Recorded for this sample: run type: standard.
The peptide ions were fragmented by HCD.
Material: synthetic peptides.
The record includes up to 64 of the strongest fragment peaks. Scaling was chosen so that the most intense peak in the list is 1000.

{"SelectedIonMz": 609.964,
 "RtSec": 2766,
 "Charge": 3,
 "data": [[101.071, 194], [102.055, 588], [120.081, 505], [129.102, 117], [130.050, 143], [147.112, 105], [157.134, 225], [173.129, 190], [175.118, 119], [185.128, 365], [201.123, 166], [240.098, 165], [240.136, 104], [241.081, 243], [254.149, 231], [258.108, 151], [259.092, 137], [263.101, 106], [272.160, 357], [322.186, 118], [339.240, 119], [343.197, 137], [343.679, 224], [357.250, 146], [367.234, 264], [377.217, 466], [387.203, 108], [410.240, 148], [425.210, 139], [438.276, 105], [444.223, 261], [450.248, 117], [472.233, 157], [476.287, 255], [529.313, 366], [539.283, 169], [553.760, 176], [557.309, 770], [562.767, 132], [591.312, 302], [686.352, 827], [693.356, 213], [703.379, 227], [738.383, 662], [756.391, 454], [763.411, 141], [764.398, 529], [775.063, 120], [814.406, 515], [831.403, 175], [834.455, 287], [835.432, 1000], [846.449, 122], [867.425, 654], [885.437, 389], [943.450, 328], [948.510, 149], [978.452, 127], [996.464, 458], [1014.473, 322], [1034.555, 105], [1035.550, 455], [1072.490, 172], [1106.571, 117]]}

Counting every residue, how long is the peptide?
It contains 16 residues.

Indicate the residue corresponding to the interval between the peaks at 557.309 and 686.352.
The distance between the peaks is 129.043, which fits the residue mass of glutamate (E), 129.043.

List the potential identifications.
FPAAGLEQEEFDVFTK (confidence 90%) or PFAAGLEQEEFDVFTK (confidence 5%)

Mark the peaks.
101.071 immonium Q, 102.055 immonium E, 120.081 immonium F, 129.102 y1-18, 147.112 y1, 240.098 internal EQ-18, 240.136 internal PAA, 241.081 internal EE-18, 258.108 internal EQ, 259.092 internal EE, 263.101 internal FD, 377.217 y3-18, 387.203 b4, 410.240 internal PAAGL, 444.223 b5, 476.287 y4-18, 529.313 a6, 539.283 internal PAAGLE, 557.309 b6, 562.767 y9-18^2+, 591.312 y5-18, 686.352 b7, 738.383 y6-18, 756.391 y6, 814.406 b8, 867.425 y7-18, 885.437 y7, 943.450 b9, 996.464 y8-18, 1014.473 y8, 1072.490 b10

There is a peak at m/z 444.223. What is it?
m/z 444.223 corresponds to b5, i.e. the first 5 residues (FPAAG), charge 1+.

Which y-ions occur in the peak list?
y1, y6, y7 and y8.